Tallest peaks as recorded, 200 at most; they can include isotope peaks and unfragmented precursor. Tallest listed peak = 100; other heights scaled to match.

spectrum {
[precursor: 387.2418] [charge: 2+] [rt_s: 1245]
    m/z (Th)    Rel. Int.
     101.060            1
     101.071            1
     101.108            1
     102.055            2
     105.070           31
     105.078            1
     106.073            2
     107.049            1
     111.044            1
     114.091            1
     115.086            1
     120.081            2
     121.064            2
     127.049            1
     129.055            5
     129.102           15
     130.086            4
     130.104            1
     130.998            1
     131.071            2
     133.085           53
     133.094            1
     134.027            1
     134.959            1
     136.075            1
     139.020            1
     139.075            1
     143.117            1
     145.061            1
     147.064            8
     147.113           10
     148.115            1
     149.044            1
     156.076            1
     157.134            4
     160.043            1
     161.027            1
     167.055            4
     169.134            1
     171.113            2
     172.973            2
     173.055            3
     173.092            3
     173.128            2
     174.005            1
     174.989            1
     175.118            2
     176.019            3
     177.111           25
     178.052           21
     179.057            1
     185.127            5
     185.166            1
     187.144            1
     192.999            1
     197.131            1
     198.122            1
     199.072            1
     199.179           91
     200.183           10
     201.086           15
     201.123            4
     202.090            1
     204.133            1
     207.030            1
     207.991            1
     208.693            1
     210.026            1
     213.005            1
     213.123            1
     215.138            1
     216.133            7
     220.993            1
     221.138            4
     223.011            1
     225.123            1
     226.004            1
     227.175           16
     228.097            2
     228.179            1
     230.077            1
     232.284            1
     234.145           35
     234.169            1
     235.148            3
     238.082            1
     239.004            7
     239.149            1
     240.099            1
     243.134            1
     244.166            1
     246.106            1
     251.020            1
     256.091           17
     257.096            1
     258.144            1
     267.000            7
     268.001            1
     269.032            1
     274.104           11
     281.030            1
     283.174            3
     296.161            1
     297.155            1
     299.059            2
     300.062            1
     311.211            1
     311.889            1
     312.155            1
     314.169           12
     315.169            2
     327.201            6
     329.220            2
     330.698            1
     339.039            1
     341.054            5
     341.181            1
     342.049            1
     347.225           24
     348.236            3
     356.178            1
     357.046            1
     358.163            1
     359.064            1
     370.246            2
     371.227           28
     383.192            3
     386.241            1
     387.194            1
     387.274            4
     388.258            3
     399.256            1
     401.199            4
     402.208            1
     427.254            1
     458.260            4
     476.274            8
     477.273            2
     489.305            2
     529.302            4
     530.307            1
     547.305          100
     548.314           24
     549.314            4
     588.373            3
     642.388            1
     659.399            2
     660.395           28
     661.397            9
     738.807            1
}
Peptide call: LIAELSK (confidence 99%)
Elemental formula: C35H64N8O11
Mass error: -0.5 ppm
Matched intensity: 55%
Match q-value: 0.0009
From protein: Pyridoxal 5'-phosphate synthase subunit PdxS (pdxS, P37527)
Residues: 263-269
Residues whose order the peaks leave open: none
Peak labels:
- immonium K, 101.108
- immonium E, 102.055
- y1-H2O, 129.102
- y1-NH3, 130.086
- y1-H2O+i, 130.104
- y1, 147.113
- y1+i, 148.115
- int(IA-CO), 157.134
- int(AE-CO), 173.092
- int(LS-CO), 173.128
- int(IA), 185.127
- a2, 199.179
- a2+i, 200.183
- int(AE), 201.086
- int(LS), 201.123
- int(AE)+i, 202.090
- int(EL-CO), 215.138
- y2-H2O, 216.133
- int(EL-H2O), 225.123
- b2, 227.175
- b2+i, 228.179
- y2, 234.145
- y2+i, 235.148
- int(EL), 243.134
- int(IAE-H2O), 296.161
- int(IAE), 314.169
- int(IAE)+i, 315.169
- y3-H2O, 329.220
- y6²⁺, 330.698
- y3, 347.225
- b4, 427.254
- y4-H2O, 458.260
- y4, 476.274
- y4+i, 477.273
- y5-H2O, 529.302
- y5-H2O+i, 530.307
- y5, 547.305
- y6-H2O, 642.388
- y6, 660.395
- y6+i, 661.397

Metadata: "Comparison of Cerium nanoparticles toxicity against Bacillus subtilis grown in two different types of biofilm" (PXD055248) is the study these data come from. The sample originates from Bacillus subtilis. Digestion enzyme: trypsin. Note that the instrument was Q Exactive.